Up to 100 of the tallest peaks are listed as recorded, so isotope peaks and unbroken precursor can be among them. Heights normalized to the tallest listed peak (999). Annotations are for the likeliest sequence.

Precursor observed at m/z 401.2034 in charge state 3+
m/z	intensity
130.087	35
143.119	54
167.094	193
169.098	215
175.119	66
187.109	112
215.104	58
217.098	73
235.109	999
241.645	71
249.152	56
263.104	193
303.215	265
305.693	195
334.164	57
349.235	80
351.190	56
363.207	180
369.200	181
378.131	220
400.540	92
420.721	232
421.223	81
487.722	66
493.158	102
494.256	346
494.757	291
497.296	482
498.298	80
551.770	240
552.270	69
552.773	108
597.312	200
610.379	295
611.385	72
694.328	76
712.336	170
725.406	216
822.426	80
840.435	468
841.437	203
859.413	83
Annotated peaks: y2 +RK 303.215, y3 +H(cam) 497.296, y3²⁺ 249.152, y4 +I 610.379, y4²⁺ 305.693, y5 +D 725.406, y5²⁺ 363.207, y6 +D 840.435, y6²⁺ 420.721, y7²⁺ +F 494.256, y8²⁺ +D 551.770, b2 +VD 215.104, y1-NH3 130.087, y6-H2O 822.426, a2 187.109, internal DF-CO 235.109, internal DF 263.104, internal H(cam)R 351.190, internal DFD 378.131, internal DFDD 493.158, y6²⁺ M+1 421.223, y7²⁺ M+1 494.757, y3 M+1 498.298, y8²⁺ M+1 552.270, y4 M+1 611.385, y6 M+1 841.437
ID: VDFDDIH(cam)RK
Confidence: 0.90
Modifications: carbamidomethylation on H7
Precursor mass error: -0.3 ppm
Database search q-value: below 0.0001

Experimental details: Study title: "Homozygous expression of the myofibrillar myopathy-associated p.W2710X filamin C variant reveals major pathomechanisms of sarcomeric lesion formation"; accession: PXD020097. Biological source: Mus musculus. Proteolysis was carried out with trypsin. Instrument for these spectra: Q Exactive.